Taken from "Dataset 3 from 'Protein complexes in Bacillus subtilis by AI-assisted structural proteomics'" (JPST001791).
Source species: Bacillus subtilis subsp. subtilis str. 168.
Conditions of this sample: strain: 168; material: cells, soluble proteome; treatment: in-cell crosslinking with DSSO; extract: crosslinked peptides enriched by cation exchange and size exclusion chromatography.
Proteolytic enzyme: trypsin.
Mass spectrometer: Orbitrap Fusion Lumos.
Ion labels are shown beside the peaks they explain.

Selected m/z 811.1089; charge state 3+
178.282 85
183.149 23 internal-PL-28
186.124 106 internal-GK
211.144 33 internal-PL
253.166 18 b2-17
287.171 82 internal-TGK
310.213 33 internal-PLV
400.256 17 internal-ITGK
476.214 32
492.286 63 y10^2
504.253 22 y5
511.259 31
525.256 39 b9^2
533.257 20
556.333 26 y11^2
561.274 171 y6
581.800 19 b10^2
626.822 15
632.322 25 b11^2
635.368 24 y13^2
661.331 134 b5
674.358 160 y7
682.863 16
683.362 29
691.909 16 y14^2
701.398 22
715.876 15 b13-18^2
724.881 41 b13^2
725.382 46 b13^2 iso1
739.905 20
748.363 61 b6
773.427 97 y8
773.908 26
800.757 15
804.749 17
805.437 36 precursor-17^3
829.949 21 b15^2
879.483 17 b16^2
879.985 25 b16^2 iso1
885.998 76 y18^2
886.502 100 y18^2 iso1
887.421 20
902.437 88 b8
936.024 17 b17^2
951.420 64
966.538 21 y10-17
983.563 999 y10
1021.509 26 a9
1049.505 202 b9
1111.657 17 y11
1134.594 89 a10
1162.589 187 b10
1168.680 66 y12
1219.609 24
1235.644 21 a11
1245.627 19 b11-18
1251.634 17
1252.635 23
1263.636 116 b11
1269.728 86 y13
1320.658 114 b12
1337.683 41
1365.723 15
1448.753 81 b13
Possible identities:
1. LREFDSPGFITGKPLVLGGSQGR	confident
Modifications: none; Elemental formula: C109H175N31O32; Calculated mass: 2430.3019 Da; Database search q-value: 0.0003; Taxon: Bacillus subtilis